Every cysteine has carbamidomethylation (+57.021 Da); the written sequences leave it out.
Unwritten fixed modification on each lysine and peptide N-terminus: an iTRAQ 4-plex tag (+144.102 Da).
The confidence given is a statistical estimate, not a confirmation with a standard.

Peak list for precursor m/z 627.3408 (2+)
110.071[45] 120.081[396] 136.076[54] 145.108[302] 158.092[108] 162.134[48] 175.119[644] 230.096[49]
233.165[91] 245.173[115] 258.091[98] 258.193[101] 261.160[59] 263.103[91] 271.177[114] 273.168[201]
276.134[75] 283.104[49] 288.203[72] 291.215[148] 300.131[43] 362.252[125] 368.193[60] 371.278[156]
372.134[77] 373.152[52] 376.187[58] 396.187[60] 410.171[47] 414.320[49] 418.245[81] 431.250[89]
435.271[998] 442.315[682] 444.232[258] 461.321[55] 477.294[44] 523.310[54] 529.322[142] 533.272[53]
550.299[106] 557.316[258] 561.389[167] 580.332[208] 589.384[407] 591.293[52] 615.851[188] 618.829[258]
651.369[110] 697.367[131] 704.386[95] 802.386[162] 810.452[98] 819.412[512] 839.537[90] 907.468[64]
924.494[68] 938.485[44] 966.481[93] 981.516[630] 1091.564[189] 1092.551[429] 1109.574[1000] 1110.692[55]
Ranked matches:
1. QGNLFDFLR (99%)
Modifications: only the fixed ones | Chemical formula: C55[13C]3H88N15[15N]O15 | Calculated monoisotopic mass: 1252.6686 Da | Matched intensity: 55% | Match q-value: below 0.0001 | Order taken from the database: none
Peak labels:
imm F 120.08
cleaved tag 145.11
y1-NH3 158.09
y1 175.12
internal LF-CO 233.17
a1 245.17
internal LF 261.16
internal FD 263.10
y2-NH3 271.18
b1 273.17
y2 288.20
internal LFD 376.19
internal FDF 410.17
y3-NH3 418.25
y3 435.27
b3 444.23
a4 529.32
y4-NH3 533.27
y4 550.30
b4 557.32
parent-NH3++ 618.83
y5 697.37
b5 704.39
b6-NH3 802.39
y6 810.45
b6 819.41
y7-NH3 907.47
y7 924.49
a7 938.49
b7 966.48
y8 981.52

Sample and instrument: Organism: Mus musculus. The peptides come from proteins digested with trypsin. MS/MS acquired on Q Exactive.